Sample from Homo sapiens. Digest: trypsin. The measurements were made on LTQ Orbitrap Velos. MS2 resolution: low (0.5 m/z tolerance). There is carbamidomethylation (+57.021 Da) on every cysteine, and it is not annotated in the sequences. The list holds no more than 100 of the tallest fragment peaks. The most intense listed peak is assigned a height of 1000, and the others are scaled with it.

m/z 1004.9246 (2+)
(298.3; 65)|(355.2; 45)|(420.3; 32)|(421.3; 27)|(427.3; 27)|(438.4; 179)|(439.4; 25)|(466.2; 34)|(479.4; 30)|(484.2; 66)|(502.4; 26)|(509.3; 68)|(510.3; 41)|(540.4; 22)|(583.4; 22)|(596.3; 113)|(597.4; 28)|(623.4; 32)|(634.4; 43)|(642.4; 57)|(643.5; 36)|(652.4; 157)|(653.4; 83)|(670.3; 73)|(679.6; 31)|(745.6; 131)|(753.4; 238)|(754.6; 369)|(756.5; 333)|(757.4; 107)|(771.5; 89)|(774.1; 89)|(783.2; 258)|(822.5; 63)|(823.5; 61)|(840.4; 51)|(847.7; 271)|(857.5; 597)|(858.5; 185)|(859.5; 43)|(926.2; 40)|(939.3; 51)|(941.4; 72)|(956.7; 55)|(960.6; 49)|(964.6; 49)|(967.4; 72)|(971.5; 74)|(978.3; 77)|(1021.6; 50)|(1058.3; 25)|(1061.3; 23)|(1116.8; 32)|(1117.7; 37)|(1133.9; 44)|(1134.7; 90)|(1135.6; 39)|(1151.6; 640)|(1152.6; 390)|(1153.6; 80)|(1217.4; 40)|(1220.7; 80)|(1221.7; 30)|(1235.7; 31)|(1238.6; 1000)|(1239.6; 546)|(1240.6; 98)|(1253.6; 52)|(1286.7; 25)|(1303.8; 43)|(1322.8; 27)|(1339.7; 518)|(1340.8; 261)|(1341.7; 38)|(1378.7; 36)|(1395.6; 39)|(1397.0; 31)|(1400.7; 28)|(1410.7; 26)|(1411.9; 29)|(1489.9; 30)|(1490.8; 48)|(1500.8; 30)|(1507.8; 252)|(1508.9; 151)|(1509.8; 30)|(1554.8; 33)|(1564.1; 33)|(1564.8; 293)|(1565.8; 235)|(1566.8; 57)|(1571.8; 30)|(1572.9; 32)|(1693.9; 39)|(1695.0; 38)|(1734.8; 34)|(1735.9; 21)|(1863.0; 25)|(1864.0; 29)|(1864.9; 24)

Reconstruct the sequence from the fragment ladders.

The precursor at m/z 1004.9246, charge 2+, has a neutral mass of 2007.835 Da.

Starting from water plus a proton (19.018), the y series reads from the C-terminus:
y(n) 438.4: +419.4 = unidentified residues
y(n) 509.3: +70.9 = A
y(n) 596.3: +87.0 = S
y(n) 756.5: +160.2 = C(+57.02)
y(n) 857.5: +101.0 = T
y(n) 1151.6: +294.1 = a gap that could be F + F, or F + M(+15.99), or M + Y, or M(+15.99) + M(+15.99)
y(n) 1238.6: +87.0 = S
y(n) 1339.7: +101.1 = T
y(n) 1410.7: +71.0 = A
y(n) 1507.8: +97.1 = P
y(n) 1564.8: +57.0 = G
y(n) 1693.9: +129.1 = E
From the last y ion up to MH+: 314.9 = a gap that could be E + W

b-ion ladder, read starting at the N-terminus, from a single proton (1.007):
b(n) 502.4: +501.4 = unidentified residues
b(n) 771.5: +269.1 = a gap that could be L/I + R
b(n) 858.5: +87.0 = S
b(n) 1021.6: +163.1 = Y
b(n) 1253.6: +232.0 = a gap that could be M + T
b(n) 1500.8: +247.2 = a gap that could be C(+57.02) + S
b(n) 1571.8: +71.0 = A
b(n) 1734.8: +163.0 = Y
From: last b ion; to: whole peptide (MH+ - H2O); difference: 256.0 = maybe K/Q + K/Q

Given the precursor mass, the b ion at 1021.6 and the y ion at 857.5 break bonds that are 130.7 apart: M

From these steps alone: [314.9]EGPATSYMTCSAY[256.0].

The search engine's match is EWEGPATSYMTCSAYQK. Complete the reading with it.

314.9 = EW (calculated 315.122)
256.0 = QK (calculated 256.154)
Total: 2007.834 Da calculated, 2007.835 Da from the precursor.

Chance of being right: 0.99
Fragment annotation: 298.3 = b2-H2O | 420.3 = y3-H2O | 427.3 = b3-H2O | 438.4 = y3 | 439.4 = y3 iso1 | 502.4 = b4 | 509.3 = y4 | 596.3 = y5 | 597.4 = y5 iso1 | 642.4 = a6 | 652.4 = b6-H2O | 653.4 = b6-H2O iso1 | 745.6 = y13-H2O++ | 753.4 = b7-H2O | 754.6 = y13++ | 756.5 = y6 | 757.4 = y6 iso1 | 771.5 = b7 | 774.1 = y14-H2O++ | 783.2 = y14++ | 847.7 = y15++ | 857.5 = y7 | 858.5 = b8 | 859.5 = b8 iso1 | 971.5 = y8-NH3 | 1021.6 = b9 | 1151.6 = y9 | 1220.7 = y10-H2O | 1221.7 = y10-H2O iso1 | 1235.7 = b11-H2O | 1238.6 = y10 | 1239.6 = y10 iso1 | 1253.6 = b11 | 1339.7 = y11 | 1340.8 = y11 iso1 | 1395.6 = b12-H2O | 1410.7 = y12 | 1490.8 = y13-NH3 | 1500.8 = b13 | 1507.8 = y13 | 1508.9 = y13 iso1 | 1564.8 = y14 | 1565.8 = y14 iso1 | 1571.8 = b14 | 1572.9 = b14 iso1 | 1693.9 = y15 | 1695.0 = y15 iso1 | 1734.8 = b15 | 1735.9 = b15 iso1